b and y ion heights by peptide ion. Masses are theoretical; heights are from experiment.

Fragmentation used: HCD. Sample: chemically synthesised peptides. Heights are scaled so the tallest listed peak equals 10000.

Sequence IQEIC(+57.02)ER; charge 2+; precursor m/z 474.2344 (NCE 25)
<pre>
(175.119,243) (y1),
(242.150,3286) (b2),
(289.142,214) (y4^2),
(304.162,288) (y2),
(353.663,9) (y5^2),
(371.193,873) (b3),
(417.692,1309) (y6^2),
(464.192,1382) (y3),
(484.277,92) (b4),
(577.276,1857) (y4),
(706.319,10000) (y5),
(773.350,10) (b6),
(834.377,2037) (y6)
</pre>

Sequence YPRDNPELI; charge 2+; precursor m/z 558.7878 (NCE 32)
<pre>
(132.102,1219) (y1),
(245.186,1930) (y2),
(323.651,682) (b5^2),
(372.177,827) (b6^2),
(436.698,2283) (b7^2),
(493.241,540) (b8^2),
(532.251,430) (b4),
(646.294,5571) (b5),
(872.390,10000) (b7),
(953.505,314) (y8),
(985.474,1852) (b8)
</pre>

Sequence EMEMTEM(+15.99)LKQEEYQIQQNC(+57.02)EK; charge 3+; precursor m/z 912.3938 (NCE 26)
<pre>
(147.113,1581) (y1),
(261.090,1517) (b2),
(390.133,1897) (b3),
(550.229,3259) (y4),
(678.288,4133) (y5),
(806.346,7583) (y6),
(844.846,1198) (b13^2),
(908.876,1455) (b14^2),
(919.430,10000) (y7),
(919.441,10000) (y14^2),
(1047.489,3513) (y8),
(1057.480,1105) (y16^2),
(1108.004,1693) (y17^2),
(1173.524,3679) (y18^2),
(1210.552,1854) (y9),
(1238.045,2830) (y19^2),
(1468.637,1464) (y11),
(1525.622,1342) (b12)
</pre>

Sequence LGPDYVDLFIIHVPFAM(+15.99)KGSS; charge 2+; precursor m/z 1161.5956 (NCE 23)
<pre>
(378.198,1322) (y4),
(383.193,611) (b4),
(525.234,861) (y5),
(546.256,930) (b5),
(645.324,2147) (b6),
(760.351,2374) (b7),
(840.392,10000) (y8),
(863.964,1161) (b15^2),
(873.435,1409) (b8),
(939.460,1851) (y9),
(970.503,1508) (y17^2),
(973.000,328) (b17^2),
(1020.504,2551) (b9),
(1037.047,1527) (b18^2),
(1065.558,1019) (b19^2),
(1076.519,6890) (y10),
(1076.543,6890) (y19^2),
(1105.054,1210) (y20^2),
(1109.074,2285) (b20^2),
(1133.588,2571) (b10),
(1189.603,2578) (y11),
(1246.672,1818) (b11),
(1302.688,2173) (y12),
(1383.731,2113) (b12),
(1449.756,1942) (y13),
(1482.799,5654) (b13),
(1562.840,1676) (y14),
(1677.867,2238) (y15),
(1726.920,450) (b15),
(1776.935,781) (y16),
(1797.957,375) (b16),
(1944.993,205) (b17)
</pre>

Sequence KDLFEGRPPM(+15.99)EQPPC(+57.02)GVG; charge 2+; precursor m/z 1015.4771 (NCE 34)
<pre>
(175.108,107) (y2),
(244.129,731) (b2),
(357.213,539) (b3),
(392.160,292) (y4),
(489.213,1770) (y5),
(504.282,304) (b4),
(586.265,10000) (y6),
(594.298,125) (b10^2),
(633.324,271) (b5),
(658.819,196) (b11^2),
(690.346,122) (b6),
(714.324,246) (y7),
(722.848,824) (b12^2),
(771.375,449) (b13^2),
(819.901,56) (b14^2),
(846.447,1779) (b7),
(899.916,184) (b15^2),
(928.427,209) (b16^2),
(943.500,148) (b8),
(977.961,219) (b17^2),
(1184.507,236) (y11),
(1316.630,477) (b11),
(1397.630,85) (y13),
(1444.689,567) (b12)
</pre>

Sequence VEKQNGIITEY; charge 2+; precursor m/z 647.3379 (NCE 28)
<pre>
(182.081,8022) (y1),
(229.118,3970) (b2),
(311.124,3337) (y2),
(328.672,363) (b6^2),
(357.213,572) (b3),
(385.214,1929) (b7^2),
(412.171,6504) (y3),
(441.756,855) (b8^2),
(485.272,2505) (b4),
(492.280,1779) (b9^2),
(525.255,2258) (y4),
(556.801,1146) (b10^2),
(599.315,1857) (b5),
(638.340,1135) (y5),
(656.336,1842) (b6),
(769.420,10000) (b7),
(809.404,493) (y7),
(882.504,8696) (b8),
(937.463,327) (y8),
(983.552,4194) (b9),
(1065.557,4719) (y9),
(1112.595,2292) (b10),
(1194.600,1263) (y10)
</pre>

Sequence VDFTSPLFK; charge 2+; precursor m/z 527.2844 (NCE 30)
<pre>
(147.113,1539) (y1),
(215.103,5327) (b2),
(294.181,1208) (y2),
(362.171,655) (b3),
(420.237,1063) (y7^2),
(504.318,3232) (y4),
(591.350,4160) (y5),
(692.398,6592) (y6),
(839.466,10000) (y7),
(954.493,8018) (y8)
</pre>

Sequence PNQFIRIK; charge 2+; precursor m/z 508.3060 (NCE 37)
<pre>
(147.113,1272) (y1),
(212.103,6099) (b2),
(260.197,570) (y2),
(338.729,133) (y5^2),
(340.162,1985) (b3),
(378.711,948) (b6^2),
(402.758,114) (y6^2),
(416.298,2374) (y3),
(459.780,557) (y7^2),
(487.230,457) (b4),
(529.382,3611) (y4),
(600.314,118) (b5),
(676.450,7124) (y5),
(756.415,785) (b6),
(804.509,7002) (y6),
(918.552,10000) (y7)
</pre>

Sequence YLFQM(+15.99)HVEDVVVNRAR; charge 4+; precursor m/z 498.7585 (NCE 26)
<pre>
(175.119,47) (y1),
(277.155,947) (b2),
(407.256,764) (y7^2),
(431.906,69) (y11^3),
(464.770,170) (y8^2),
(480.917,437) (y12^3),
(523.604,469) (y13^3),
(529.291,576) (y9^2),
(572.626,10000) (y14^3),
(578.825,590) (y10^2),
(610.321,2250) (y15^3),
(647.355,941) (y11^2),
(720.872,947) (y12^2),
(784.902,283) (y13^2)
</pre>

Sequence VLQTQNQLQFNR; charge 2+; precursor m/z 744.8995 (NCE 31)
<pre>
(175.119,1528) (y1),
(213.160,3303) (b2),
(289.162,2649) (y2),
(341.218,2673) (b3),
(436.230,6338) (y3),
(442.266,1059) (b4),
(460.241,37) (y7^2),
(524.270,194) (y8^2),
(564.289,6416) (y4),
(570.325,390) (b5),
(574.794,379) (y9^2),
(638.823,554) (y10^2),
(677.373,5127) (y5),
(684.367,407) (b6),
(695.365,436) (y11^2),
(805.432,2983) (y6),
(812.426,480) (b7),
(919.474,7651) (y7),
(925.510,304) (b8),
(1047.533,4900) (y8),
(1053.569,53) (b9),
(1148.581,10000) (y9),
(1276.639,3418) (y10),
(1389.723,164) (y11)
</pre>

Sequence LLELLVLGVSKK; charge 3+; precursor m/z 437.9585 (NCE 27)
<pre>
(147.113,435) (y1),
(227.175,3320) (b2),
(259.668,545) (y5^2),
(275.208,185) (y2),
(316.211,1396) (y6^2),
(356.218,2390) (b3),
(362.240,1000) (y3),
(365.745,526) (y7^2),
(422.287,1049) (y8^2),
(461.308,635) (y4),
(469.302,1641) (b4),
(478.829,1907) (y9^2),
(518.330,5723) (y5),
(543.350,10000) (y10^2),
(582.386,1572) (b5),
(583.381,399) (b11^2),
(599.892,6816) (y11^2),
(631.414,4202) (y6),
(681.455,1085) (b6),
(730.482,2235) (y7),
(843.566,1637) (y8),
(956.650,493) (y9),
(1085.693,96) (y10)
</pre>

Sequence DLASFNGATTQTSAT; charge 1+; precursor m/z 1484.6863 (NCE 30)
<pre>
(229.118,5034) (b2),
(300.155,6582) (b3),
(387.187,4856) (b4),
(507.241,4167) (y5),
(705.320,10000) (b7),
(776.357,9116) (b8),
(877.405,6626) (b9)
</pre>

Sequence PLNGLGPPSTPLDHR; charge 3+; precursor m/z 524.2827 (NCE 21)
<pre>
(211.144,2109) (b2),
(312.178,1326) (y2),
(319.174,6958) (y5^2),
(325.187,2372) (b3),
(369.698,1244) (y6^2),
(382.208,695) (b4),
(427.205,704) (y3),
(495.293,1670) (b5),
(510.267,2644) (y9^2),
(538.778,3252) (y10^2),
(540.289,703) (y4),
(552.314,2250) (b6),
(595.320,337) (y11^2),
(623.831,1962) (y12^2),
(637.342,10000) (y5),
(649.367,776) (b7),
(680.852,6870) (y13^2),
(737.394,1671) (y14^2),
(738.389,1199) (y6),
(825.421,1086) (y7),
(833.452,806) (b9),
(922.474,2014) (y8),
(934.499,2046) (b10)
</pre>